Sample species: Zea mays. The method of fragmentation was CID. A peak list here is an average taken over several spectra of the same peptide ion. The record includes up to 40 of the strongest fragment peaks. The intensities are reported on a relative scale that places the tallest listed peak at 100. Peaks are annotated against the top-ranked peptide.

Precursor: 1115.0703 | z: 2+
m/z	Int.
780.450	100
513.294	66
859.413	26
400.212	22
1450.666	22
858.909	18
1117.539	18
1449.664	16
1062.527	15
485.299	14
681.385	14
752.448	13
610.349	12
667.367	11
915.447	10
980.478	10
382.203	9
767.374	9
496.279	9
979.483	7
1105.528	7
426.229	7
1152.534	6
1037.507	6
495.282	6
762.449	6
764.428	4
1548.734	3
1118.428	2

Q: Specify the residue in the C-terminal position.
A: That is arginine (R).

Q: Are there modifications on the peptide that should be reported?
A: No, nothing to report.

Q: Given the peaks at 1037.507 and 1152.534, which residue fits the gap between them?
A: For a gap of 115.027, the match is aspartate (D), with residue mass 115.027.

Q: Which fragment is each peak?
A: 382.20 (b4-18), 400.21 (b4), 485.30 (a5), 495.28 (b5-18), 496.28 (b5-17), 513.29 (b5), 610.35 (b6), 681.39 (b7), 752.45 (a8), 762.45 (b8-18), 767.37 (y6), 780.45 (b8), 858.91 (y16^2), 859.41 (y16^2+i), 915.45 (y17^2), 979.48 (y18^2), 980.48 (y8), 1037.51 (y9), 1062.53 (y20-18^2), 1152.53 (y10), 1449.66 (y13), 1450.67 (y13+i), 1548.73 (y14)

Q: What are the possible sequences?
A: SAIQLPAVPAEDGNVGQMLYR (secure)

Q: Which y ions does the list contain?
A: y6, y8, y9, y10, y13, y14, y16, y17 and y18.

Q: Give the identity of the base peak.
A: The signal at m/z 780.450 corresponds to b8, namely the first 8 residues (SAIQLPAV), charge 1+.

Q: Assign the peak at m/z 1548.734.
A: The ion y14 gives the peak at m/z 1548.734; it corresponds to the last 14 residues (VPAEDGNVGQMLYR), charge 1+.

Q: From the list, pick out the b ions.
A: b4, b5, b6, b7 and b8.